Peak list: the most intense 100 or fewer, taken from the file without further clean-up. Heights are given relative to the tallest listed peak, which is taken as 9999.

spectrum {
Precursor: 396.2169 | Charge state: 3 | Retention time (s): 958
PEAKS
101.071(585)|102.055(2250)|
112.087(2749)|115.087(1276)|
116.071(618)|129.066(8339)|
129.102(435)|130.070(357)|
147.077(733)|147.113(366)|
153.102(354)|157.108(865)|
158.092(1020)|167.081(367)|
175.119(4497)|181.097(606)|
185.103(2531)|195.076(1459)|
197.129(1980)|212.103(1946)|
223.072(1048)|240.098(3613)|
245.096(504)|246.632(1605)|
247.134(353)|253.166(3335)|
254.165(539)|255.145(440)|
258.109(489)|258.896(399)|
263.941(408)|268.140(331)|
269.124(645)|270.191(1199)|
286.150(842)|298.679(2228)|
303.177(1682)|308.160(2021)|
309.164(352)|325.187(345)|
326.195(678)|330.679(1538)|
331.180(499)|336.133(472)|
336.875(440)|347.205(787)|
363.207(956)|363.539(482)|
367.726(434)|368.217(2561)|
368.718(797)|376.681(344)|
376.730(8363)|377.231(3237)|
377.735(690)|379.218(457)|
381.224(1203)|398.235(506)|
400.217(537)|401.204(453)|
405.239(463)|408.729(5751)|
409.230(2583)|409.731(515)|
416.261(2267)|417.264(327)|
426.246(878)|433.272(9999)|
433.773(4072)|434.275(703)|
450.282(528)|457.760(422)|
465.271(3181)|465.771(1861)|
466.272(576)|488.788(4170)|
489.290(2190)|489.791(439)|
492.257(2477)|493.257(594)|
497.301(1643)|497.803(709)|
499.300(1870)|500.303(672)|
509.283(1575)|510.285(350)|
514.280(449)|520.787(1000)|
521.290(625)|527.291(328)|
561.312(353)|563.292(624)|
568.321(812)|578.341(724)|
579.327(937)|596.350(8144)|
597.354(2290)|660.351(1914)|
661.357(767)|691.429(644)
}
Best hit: EQIRPM(ox)LQR
Reliability: 80%
Competing matches: EQLRPM(ox)LQR - 15%
The sequence fits with Ile and with Leu.
Neutral mass: 1185.629 Da
Assigned peaks, assuming the first: 175.119 = y1, 303.177 = y2, 416.261 = y3, 563.292 = y4, 660.351 = y5, 330.679 = y5++, 408.729 = y6++, 465.271 = y7++, 258.109 = b2, 527.291 = b4, 157.108 = y1-H2O, 158.092 = y1-NH3, 286.150 = y2-NH3, 596.350 = y5-CH4SO, 298.679 = y5-CH4SO++, 376.730 = y6-CH4SO++, 400.217 = y6-NH3++, 433.272 = y7-CH4SO++, 520.787 = y8-NH3++, 240.098 = b2-H2O, 509.283 = b4-H2O, 255.145 = b4-H2O++, 102.055 = a1, 499.300 = a4, 514.280 = IRPM(ox) internal, 101.071 = immonium Q, 112.087 = immonium R-NH3, 331.180 = y5++ isotope, 377.231 = y6-CH4SO++ isotope, 377.735 = y6-CH4SO++ 2nd isotope, 409.230 = y6++ isotope, 409.731 = y6++ 2nd isotope, 417.264 = y3 isotope, 433.773 = y7-CH4SO++ isotope, 434.275 = y7-CH4SO++ 2nd isotope, 465.771 = y7++ isotope, 466.272 = y7++ 2nd isotope, 500.303 = a4 isotope, 510.285 = b4-H2O isotope, 521.290 = y8-NH3++ isotope, 597.354 = y5-CH4SO isotope, 661.357 = y5 isotope

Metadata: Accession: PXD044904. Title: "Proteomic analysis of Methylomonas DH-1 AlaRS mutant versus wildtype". Organism of origin: Methylomonas sp. Experimental condition: strain: DH-1; material: cells; medium: nitrate mineral salts medium with 20% methane. Proteolysis: trypsin. Fragmentation was carried out by HCD, with Q Exactive Plus as the instrument.